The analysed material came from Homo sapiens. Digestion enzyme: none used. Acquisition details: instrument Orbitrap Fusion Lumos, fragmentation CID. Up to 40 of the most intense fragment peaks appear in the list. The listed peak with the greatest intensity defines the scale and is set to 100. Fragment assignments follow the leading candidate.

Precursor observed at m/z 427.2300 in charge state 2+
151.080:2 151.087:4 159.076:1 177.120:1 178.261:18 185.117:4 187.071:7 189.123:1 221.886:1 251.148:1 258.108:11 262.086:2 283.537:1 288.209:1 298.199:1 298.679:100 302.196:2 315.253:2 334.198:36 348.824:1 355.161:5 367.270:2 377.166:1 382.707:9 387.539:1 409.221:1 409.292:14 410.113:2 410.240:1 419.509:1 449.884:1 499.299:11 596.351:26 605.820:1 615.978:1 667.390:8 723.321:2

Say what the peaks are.
a2 = 159.076, b2 = 187.071, y2 = 189.123, b3 = 258.108, y6^2+ = 298.679, y7^2+ = 334.198, b4 = 355.161, b8^2+ = 382.707, y5 = 499.299, y6 = 596.351, y7 = 667.390

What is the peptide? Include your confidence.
{"GEAPPGRVA": "very high"}

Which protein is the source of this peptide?
Cerebellin-3 (CBLN3, Q6UW01), residues 65 to 73.

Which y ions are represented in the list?
y2, y5, y6 and y7.

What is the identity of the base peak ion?
m/z 298.679 is assigned as y6^2+, that is, the last 6 residues (PPGRVA), charge 2+.